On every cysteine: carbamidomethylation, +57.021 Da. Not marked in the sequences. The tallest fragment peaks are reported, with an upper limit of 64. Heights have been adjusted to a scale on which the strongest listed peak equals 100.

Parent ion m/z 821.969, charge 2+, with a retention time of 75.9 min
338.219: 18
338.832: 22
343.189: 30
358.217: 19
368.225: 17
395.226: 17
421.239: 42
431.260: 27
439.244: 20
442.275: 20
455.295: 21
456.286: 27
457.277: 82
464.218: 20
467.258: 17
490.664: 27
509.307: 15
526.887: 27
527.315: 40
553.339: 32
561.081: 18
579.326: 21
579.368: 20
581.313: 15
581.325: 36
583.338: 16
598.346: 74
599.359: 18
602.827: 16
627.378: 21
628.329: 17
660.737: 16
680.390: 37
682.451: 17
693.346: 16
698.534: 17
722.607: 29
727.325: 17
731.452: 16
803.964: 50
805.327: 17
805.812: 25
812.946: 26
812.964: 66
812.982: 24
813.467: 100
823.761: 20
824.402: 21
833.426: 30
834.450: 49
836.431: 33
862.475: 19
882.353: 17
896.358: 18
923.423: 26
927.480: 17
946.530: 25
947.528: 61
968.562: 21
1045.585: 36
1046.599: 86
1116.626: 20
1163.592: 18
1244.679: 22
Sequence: QILTAAVLYDIGLPR
ID confidence: 90%
Mods: none
Formula: C76H127N19O21
Monoisotopic mass: 1641.9454 Da
Share of listed intensity explained: 27%
Bond coverage: 5 of 14
Observed mass: 1641.923 Da
Matched peaks: {"y3-NH3": 368.225, "b4-NH3": 439.244, "y4": 442.275, "b4": 456.286, "b5-H2O": 509.307, "b5": 527.315, "b6-NH3": 581.325, "b6": 598.346, "b7-NH3": 680.390, "precursor-H2O++": 812.982, "precursor-NH3++": 813.467, "y8": 946.530, "y9": 1045.585, "y10": 1116.626}

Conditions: Experimental condition: organism: Macaca fascicularis; material: sperm. The digest was prepared with trypsin. Instrument = timsTOF Pro.